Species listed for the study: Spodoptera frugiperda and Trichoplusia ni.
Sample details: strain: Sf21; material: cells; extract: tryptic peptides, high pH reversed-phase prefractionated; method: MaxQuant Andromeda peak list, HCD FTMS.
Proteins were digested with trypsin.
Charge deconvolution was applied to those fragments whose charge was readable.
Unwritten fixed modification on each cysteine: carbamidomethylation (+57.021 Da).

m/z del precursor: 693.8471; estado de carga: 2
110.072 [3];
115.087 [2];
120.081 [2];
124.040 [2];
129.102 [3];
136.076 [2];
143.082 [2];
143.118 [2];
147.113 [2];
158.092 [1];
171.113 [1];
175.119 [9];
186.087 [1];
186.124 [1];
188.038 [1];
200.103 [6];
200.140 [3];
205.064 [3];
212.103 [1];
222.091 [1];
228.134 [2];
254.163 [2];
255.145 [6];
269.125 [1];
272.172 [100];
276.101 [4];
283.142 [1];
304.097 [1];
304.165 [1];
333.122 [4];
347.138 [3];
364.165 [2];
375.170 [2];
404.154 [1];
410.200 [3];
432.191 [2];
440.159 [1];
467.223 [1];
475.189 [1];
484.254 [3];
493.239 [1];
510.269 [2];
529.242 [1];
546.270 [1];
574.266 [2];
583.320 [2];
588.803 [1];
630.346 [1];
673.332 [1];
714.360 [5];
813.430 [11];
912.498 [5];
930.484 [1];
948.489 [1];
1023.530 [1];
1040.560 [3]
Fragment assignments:
ion	m/z
y1 +R	175.119
y2 +P	272.172
y4 +PD	484.254
y5 +V	583.320
y6 +M	714.360
y7 +V	813.430
y8 +V	912.498
y9 +Q	1040.560
b2 +AA	143.082
b3 +G	200.103
b4 +M[Oxidation]	347.138
b6 +QV	574.266
b7 +V	673.332
y1-NH3	158.092
y2-H2O	254.163
y2-NH3	255.145
y4-NH3	467.223
y9-NH3	1023.530
b4-CH4SO	283.142
b6-CH4SO	510.269
a2	115.087
a6	546.270
int(QV-CO)	200.140
int(GM[Oxidation])	205.064
int(QV)	228.134
int(M[Oxidation]Q)	276.101
int(GM[Oxidation]Q)	333.122
int(M[Oxidation]QV)	375.170
int(GM[Oxidation]QV)	432.191
Call: AAGM[Oxidation]QVVMVPDPR
Match confidence: confident, 99%
Calculated mass: 1385.6795 Da
Precursor error: +0.1 ppm
Explained intensity: 82%
Bond coverage: 10 of 12
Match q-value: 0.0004
Observed mass: 1385.680 Da
Residues whose order the peaks leave open: P10-D11